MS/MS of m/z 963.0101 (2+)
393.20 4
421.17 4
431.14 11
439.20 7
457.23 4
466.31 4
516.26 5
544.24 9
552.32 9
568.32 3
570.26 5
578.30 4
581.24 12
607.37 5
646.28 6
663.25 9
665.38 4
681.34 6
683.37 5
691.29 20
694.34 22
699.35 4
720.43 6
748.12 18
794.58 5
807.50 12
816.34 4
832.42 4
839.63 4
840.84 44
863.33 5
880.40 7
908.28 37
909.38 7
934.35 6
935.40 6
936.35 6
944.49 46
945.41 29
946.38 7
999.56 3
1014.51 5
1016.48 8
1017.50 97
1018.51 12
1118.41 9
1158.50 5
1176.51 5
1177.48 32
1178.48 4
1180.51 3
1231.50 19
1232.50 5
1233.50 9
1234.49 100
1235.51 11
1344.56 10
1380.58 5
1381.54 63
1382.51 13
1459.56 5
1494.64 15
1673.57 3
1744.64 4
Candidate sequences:
  LMWLFGC(+57.02)PLLLDDVAR(+6.02)	almost certain, 99%
Modifications: carbamidomethylation on C7 and a heavy SILAC label on R16; Chemical formula: C83[13C]6H139N21O22S2; Matched intensity: 72%; Taxon: Homo sapiens
Peaks accounted for:
m/z 466.31: y4
m/z 581.24: y5
m/z 694.34: y6
m/z 807.50: y7
m/z 1017.50: y9
m/z 1177.48: y10
m/z 1234.49: y11
m/z 1381.54: y12
m/z 1494.64: y13
m/z 840.84: y14++
m/z 431.14: b3
m/z 544.24: b4
m/z 691.29: b5
m/z 908.28: b7
m/z 1118.41: b9
m/z 1231.50: b10
m/z 1344.56: b11
m/z 1459.56: b12
m/z 1673.57: b14
m/z 1744.64: b15
m/z 999.56: y9-H2O
m/z 516.26: a4
m/z 663.25: a5
m/z 880.40: a7
m/z 748.12: b6 or y13++
m/z 909.38: b7 13C
m/z 1018.51: y9 13C
m/z 1178.48: y10 13C
m/z 1232.50: b10 13C
m/z 1235.51: y11 13C
m/z 1382.51: y12 13C

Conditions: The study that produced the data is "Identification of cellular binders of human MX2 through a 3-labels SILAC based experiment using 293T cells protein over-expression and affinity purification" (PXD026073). The sample was prepared from Homo sapiens. The enzyme used for digestion was trypsin. Acquisition was done on LTQ Orbitrap Velos. Fragment m/z values are accurate only to about 0.5.